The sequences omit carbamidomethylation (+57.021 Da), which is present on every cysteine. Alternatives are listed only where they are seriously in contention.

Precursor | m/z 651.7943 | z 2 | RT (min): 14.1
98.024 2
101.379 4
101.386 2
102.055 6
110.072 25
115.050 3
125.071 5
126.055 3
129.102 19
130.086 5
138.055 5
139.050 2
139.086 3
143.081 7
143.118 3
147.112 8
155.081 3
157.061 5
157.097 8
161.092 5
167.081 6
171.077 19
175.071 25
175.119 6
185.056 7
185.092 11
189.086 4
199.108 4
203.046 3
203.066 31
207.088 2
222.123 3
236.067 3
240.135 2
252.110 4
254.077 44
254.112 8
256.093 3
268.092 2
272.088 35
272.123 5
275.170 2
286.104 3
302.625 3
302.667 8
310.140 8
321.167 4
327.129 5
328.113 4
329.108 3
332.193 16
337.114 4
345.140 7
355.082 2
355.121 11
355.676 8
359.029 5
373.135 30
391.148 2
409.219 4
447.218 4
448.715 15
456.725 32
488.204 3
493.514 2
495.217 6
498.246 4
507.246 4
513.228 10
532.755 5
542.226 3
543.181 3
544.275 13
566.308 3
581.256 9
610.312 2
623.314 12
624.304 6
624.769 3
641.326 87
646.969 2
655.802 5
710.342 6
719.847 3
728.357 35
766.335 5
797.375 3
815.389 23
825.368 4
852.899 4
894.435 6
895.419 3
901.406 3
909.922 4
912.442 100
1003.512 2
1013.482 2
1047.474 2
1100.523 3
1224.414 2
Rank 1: DSSTPSSPPDGQK (confidence 99%)
Modifications: none | Molecular formula: C52H83N15O24 | Share of listed intensity explained: 69% | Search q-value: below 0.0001 | Measured neutral mass: 1301.574 Da | Order not shown by the fragments: D1-S2
Peak labels: 912.44 y_9+, 641.33 y_6+, 272.09 b_3-H2O+, 728.36 y_7+, 456.73 y_9++, 203.07 b_2+, 373.14 b_4-H2O+, 175.07 a_2+, 815.39 y_8+, 129.10 y_1-H2O+, 171.08 int. ST-H2O, 332.19 y_3+, 544.28 y_5+, 623.31 y_6-H2O+, 185.09 int. PS, 581.26 int. PSSPPD, 157.10 int. PS-CO, 355.68 y_7-H2O++, 310.14 int. PPD, 254.11 int. PSS-H2O, 147.11 y_1+, 185.06 b_2-H2O+, 894.44 y_9-H2O+, 167.08 int. PS-H2O, 495.22 int. PPDGQ, 710.34 y_7-H2O+, 624.30 y_6-NH3+, 272.12 int. PSS, 130.09 y_1-NH3+, 161.09 int. ST-CO, 447.22 y_4+, 507.25 y_10++, 199.11 int. TP, 321.17 y_6++, 498.25 y_10-H2O++, 189.09 int. ST, 1100.52 y_11+, 797.38 y_8-H2O+, 895.42 y_9-NH3+, 488.20 b_5+, 275.17 y_2+, 391.15 b_4+, 1013.48 y_10+

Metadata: Derived from Echinococcus multilocularis. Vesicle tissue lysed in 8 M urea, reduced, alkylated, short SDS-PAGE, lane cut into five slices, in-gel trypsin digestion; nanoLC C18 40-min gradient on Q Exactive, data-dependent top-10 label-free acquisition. The sample: material: metacestode vesicle tissue; method: nanoLC C18, Q Exactive, data-dependent label-free. Enzyme used for proteolysis: trypsin. Fragmentation = HCD.